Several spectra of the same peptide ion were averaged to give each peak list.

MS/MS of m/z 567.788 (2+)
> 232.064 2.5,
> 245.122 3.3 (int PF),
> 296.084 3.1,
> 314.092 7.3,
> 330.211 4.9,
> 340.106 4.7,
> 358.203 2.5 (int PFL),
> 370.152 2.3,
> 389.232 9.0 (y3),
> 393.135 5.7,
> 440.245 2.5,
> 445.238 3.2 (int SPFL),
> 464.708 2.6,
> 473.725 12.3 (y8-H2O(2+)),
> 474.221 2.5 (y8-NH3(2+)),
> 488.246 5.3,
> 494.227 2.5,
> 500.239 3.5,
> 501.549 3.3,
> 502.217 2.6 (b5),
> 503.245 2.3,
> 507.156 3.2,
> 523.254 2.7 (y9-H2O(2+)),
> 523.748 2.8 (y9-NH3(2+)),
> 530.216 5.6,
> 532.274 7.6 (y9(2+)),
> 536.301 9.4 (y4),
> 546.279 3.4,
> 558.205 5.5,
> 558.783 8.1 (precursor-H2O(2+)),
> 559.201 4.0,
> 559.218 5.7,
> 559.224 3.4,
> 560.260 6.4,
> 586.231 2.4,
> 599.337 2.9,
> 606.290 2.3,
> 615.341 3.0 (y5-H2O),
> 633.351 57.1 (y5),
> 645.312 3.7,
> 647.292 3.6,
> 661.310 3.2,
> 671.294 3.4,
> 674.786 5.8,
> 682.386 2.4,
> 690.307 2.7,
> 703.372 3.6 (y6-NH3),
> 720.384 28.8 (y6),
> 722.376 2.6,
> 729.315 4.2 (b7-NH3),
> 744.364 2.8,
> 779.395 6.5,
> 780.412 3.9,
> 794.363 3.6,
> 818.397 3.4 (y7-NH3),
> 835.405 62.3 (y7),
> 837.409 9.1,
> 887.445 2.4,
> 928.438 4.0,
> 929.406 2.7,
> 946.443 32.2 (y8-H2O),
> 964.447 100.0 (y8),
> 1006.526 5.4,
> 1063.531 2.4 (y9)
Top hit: AVEN[Deamidated]SPFLEK
Confidence in the match: confident, 99%
Lower-ranked matches: none close
PTMs: deamidation on N4
Chemical formula: C51H79N11O18
Monoisotopic mass: 1133.5605 Da
Matched intensity: 69%

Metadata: The sample is from Zea mays. The fragmentation method was CID.